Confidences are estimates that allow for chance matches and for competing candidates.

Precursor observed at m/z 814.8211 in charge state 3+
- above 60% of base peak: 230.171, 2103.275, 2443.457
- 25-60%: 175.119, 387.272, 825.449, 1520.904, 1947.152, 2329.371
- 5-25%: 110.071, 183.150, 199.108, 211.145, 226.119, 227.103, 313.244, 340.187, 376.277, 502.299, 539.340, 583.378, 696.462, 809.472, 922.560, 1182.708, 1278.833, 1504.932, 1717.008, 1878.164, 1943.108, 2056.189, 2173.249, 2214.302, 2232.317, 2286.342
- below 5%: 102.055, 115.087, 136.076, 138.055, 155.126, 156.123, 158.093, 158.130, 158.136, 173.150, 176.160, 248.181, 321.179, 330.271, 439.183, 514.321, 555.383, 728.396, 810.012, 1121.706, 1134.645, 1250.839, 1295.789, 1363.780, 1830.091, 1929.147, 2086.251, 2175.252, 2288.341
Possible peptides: {"IPEPQK(+229.16)PQLK(+229.16)PPEDIVR": "confident"}
Mods: a TMT 6/10/11-plex tag on K6 and a TMT 6/10/11-plex tag on K10; Calculated monoisotopic mass: 2441.4412 Da; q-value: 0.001
What each peak is: 175.119 y(1) +R | 387.272 y(3) +IV | 502.299 y(4) +D | 728.396 y(6) +PE | 825.449 y(7) +P | 1182.708 y(8) +K(+229.16) | 1295.789 y(9) +L | 1520.904 y(11) +PQ | 1878.164 y(12) +K(+229.16) | 2103.275 y(14) +PQ | 2232.317 y(15) +E | 2329.371 y(16) +P | 211.145 b(2) +IP | 340.187 b(3) +E | 922.560 b(6) +PQK(+229.16) | 2056.189 b(14) | 158.093 y(1)-NH3 | 2086.251 y(14)-NH3 | 2214.302 y(15)-H2O | 183.150 a(2) | 199.108 int PE-CO | 226.119 int PQ | 227.103 int PE | 439.183 int PPED | 583.378 int PQK(+229.16) | 696.462 int K(+229.16)PQL | 809.472 int PEPQK(+229.16) | 102.055 imm(E) | 230.171 cleaved tag

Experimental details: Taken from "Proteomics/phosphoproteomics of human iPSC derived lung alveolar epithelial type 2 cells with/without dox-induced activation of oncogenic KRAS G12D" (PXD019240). The sample was prepared from Homo sapiens. Proteins were digested with trypsin. Run on Q Exactive HF-X. The software merged each recognised isotope cluster into one peak at charge 1.